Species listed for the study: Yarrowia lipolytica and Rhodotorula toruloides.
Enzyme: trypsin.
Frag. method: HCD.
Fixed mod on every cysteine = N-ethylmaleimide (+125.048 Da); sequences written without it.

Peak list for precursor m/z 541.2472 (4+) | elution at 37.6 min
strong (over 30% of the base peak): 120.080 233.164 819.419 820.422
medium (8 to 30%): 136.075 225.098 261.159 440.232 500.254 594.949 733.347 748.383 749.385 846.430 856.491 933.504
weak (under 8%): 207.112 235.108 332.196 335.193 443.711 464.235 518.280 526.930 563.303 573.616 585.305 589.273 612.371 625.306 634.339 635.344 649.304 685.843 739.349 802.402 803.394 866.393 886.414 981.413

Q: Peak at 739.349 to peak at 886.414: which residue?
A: The gap comes to 147.065. The residue that fits is phenylalanine (F), residue mass 147.068.

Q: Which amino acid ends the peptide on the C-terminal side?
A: Arginine (R).

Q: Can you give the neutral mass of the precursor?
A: From (m/z − 1.00728) × 4 we get 2160.960 Da.

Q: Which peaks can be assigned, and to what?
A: immonium F (120.080), immonium Y (136.075), y7++ (443.711), y8++ (500.254), y14+++ (526.930), y10++ (585.305), y16+++ (594.949), y5 (625.306), y17+++ (649.304), y12++ (685.843), y6 (739.349), y7 (886.414)

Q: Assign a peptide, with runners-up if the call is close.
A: ESYGM[Oxidation]HASNGILFNHESPR, 0.99
Further peaks fit a co-eluting peptide: FLANAVESTK/2 at m/z 540.29, with b2 (261.159), b3 (332.196), y3 (335.193), y4 (464.235), y5 (563.303), y6 (634.339), y7 (748.383), y8 (819.419)